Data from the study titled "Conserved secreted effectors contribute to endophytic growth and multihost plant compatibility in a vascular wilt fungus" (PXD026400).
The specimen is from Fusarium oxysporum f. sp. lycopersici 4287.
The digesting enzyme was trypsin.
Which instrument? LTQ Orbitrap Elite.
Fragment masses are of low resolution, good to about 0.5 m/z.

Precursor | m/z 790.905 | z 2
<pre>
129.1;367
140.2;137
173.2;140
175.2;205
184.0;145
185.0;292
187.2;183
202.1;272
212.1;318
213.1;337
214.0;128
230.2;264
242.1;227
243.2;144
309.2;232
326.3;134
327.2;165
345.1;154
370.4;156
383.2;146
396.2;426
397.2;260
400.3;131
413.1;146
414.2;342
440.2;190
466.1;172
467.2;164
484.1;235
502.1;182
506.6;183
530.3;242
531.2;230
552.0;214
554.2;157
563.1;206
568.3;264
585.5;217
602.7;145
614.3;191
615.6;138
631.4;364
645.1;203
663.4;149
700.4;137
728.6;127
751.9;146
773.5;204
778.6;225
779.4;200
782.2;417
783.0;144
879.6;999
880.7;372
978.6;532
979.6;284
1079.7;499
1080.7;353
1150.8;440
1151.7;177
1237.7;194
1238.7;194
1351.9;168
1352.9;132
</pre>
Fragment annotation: y1 (175.2) | a2 (202.1) | b2-H2O (212.1) | b2-NH3 (213.1) | b2 (230.2) | b3-NH3 (327.2) | y3-NH3 (400.3) | b4-NH3 (414.2) | y4 (530.3) | y5 (631.4) | y6 (778.6) | parent-H2O^2 (782.2) | y7 (879.6) | y7 13C (880.7) | y8 (978.6) | y8 13C (979.6) | y9 (1079.7) | y9 13C (1080.7) | y10 (1150.8) | y10 13C (1151.7) | y11 (1237.7) | y12 (1351.9) | y12 13C (1352.9)
ID: QTNSATVTFTLQNR
Probability correct: 0.99
PTMs: none; Calculated mass: 1579.7954 Da; Share of listed intensity explained: 49%; Bonds covered: 10 of 13; From protein: AA1-like domain-containing protein (FOXG_11416, A0A0J9VLC7); Organism: Fusarium oxysporum